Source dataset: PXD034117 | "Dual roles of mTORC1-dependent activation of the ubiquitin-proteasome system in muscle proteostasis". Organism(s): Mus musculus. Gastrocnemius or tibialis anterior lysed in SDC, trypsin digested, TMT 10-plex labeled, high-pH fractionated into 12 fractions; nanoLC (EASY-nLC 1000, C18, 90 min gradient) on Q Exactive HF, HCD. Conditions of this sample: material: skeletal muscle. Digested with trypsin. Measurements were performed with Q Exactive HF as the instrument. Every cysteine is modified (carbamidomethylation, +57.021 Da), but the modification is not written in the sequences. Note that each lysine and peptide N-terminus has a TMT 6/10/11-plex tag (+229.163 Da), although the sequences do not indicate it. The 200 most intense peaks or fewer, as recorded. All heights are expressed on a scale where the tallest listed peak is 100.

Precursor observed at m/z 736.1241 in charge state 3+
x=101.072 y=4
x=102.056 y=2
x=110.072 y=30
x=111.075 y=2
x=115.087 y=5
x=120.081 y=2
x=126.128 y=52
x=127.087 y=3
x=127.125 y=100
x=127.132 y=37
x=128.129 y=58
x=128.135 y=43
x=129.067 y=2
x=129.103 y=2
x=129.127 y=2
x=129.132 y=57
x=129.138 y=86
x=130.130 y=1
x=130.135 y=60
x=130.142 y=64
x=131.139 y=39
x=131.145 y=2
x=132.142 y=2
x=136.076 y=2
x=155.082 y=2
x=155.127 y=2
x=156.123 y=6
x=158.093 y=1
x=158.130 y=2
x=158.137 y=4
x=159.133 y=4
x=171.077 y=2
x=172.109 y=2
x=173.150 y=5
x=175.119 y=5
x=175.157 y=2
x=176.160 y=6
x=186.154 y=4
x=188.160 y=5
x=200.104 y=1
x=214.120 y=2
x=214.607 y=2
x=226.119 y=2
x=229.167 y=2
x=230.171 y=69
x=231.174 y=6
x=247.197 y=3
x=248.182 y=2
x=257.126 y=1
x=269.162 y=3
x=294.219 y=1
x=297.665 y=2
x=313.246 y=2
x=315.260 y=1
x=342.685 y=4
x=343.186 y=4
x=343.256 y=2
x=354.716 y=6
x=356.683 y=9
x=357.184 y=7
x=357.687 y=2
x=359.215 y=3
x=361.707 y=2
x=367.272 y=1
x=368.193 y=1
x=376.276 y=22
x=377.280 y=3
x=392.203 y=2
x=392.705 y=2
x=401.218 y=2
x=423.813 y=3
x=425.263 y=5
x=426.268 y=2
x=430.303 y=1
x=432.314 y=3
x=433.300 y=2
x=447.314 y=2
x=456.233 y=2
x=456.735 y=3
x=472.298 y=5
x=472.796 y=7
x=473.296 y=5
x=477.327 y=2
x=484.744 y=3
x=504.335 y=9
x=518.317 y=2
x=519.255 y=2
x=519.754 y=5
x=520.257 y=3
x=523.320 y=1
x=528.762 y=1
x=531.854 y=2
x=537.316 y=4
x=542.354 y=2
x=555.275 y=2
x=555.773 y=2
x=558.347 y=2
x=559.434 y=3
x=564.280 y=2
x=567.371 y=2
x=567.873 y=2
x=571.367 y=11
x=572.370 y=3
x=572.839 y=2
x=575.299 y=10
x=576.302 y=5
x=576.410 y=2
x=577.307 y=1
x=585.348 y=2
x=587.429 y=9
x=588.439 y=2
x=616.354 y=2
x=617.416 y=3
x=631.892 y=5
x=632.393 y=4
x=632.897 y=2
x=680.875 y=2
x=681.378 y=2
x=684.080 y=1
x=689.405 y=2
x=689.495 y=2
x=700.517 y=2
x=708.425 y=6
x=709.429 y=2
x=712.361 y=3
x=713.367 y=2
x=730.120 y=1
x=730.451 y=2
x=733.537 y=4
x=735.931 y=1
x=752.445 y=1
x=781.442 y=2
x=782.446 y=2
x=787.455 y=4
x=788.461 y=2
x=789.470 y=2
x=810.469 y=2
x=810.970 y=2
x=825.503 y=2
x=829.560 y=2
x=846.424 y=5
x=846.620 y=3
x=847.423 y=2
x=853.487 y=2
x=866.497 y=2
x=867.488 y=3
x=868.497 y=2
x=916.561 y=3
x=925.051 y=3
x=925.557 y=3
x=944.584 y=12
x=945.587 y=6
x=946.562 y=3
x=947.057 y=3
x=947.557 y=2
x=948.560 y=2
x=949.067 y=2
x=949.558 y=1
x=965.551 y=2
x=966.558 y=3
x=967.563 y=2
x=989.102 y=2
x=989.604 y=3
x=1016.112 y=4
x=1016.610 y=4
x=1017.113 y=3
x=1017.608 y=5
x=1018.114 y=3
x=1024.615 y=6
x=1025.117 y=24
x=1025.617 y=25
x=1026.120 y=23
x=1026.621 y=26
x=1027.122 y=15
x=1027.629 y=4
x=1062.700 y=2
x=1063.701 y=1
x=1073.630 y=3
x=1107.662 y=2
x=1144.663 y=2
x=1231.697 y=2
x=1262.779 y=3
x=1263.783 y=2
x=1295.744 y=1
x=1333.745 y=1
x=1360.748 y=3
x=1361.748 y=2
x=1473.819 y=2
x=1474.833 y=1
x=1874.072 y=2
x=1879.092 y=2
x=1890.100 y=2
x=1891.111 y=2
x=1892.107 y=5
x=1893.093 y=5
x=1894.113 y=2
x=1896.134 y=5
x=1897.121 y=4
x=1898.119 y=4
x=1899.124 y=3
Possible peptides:
* ELDKAESEIKK | moderate
* ELKDAESEIKK | very weak
Ions assigned, taking the likeliest candidate: [(102.056, "Imm-E"), (126.128, "reporter"), (127.125, "reporter"), (127.132, "reporter"), (128.129, "reporter"), (128.135, "reporter"), (129.127, "reporter"), (129.132, "reporter"), (129.138, "reporter"), (130.130, "reporter"), (130.135, "reporter"), (130.142, "reporter"), (131.139, "reporter"), (131.145, "reporter"), (132.142, "reporter M+1"), (230.171, "whole tag"), (231.174, "whole tag M+1"), (359.215, "b1"), (367.272, "y2^2+"), (376.276, "y1"), (377.280, "y1 M+1"), (423.813, "y3^2+"), (472.298, "b2"), (472.796, "b4^2+"), (473.296, "b4^2+ M+1"), (531.854, "y5^2+"), (572.839, "b6^2+"), (616.354, "b7^2+"), (631.892, "y7^2+"), (632.393, "y7^2+ M+1"), (632.897, "y7^2+ M+2"), (680.875, "b8^2+"), (681.378, "b8^2+ M+1"), (730.120, "parent-H2O^3+"), (730.451, "parent-NH3^3+"), (733.537, "y2"), (846.620, "y3"), (944.584, "b4"), (945.587, "b4 M+1"), (1062.700, "y5"), (1063.701, "y5 M+1"), (1144.663, "b6"), (1231.697, "b7"), (1262.779, "y7"), (1263.783, "y7 M+1"), (1360.748, "b8"), (1361.748, "b8 M+1"), (1473.819, "b9"), (1474.833, "b9 M+1")]